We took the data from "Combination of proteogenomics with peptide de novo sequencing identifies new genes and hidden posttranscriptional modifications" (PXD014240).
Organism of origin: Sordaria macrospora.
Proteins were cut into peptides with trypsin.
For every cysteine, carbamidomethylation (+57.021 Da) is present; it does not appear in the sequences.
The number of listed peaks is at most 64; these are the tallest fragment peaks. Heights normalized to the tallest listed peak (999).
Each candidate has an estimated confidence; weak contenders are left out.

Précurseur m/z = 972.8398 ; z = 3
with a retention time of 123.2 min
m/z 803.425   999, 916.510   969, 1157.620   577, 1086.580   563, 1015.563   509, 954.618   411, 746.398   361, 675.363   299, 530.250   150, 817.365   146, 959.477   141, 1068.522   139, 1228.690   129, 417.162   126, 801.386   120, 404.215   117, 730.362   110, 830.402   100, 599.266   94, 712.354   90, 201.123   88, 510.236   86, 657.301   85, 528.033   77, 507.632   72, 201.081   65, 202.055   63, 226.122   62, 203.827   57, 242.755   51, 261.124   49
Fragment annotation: int. LS (201.12), y4 (404.22), b4 (417.16), b5 (530.25), b6-H2O (599.27), y7 (675.36), b7-H2O (712.35), b7 (730.36), y8 (746.40), b8 (801.39), y9 (803.43), y10 (916.51), y11 (1015.56), b11-H2O (1068.52), y14 (1228.69)
Interpretation: AETDLSLADAVAFAGNAAAAAVIGAATVAADK
P(correct): 90%
Alternatives: none
PTMs: none
Molecular formula: C126H206N34O45
Theoretical neutral mass: 2915.4876 Da
Mass error: +3.4 ppm
Backbone bonds with an ion: 11 of 31
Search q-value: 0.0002
Protein's organism: Sordaria macrospora
Precursor neutral mass: 2915.498 Da
Stretches of unproven order: A1-D4, S6-L7, D9-A18, A26-V28, A29-K32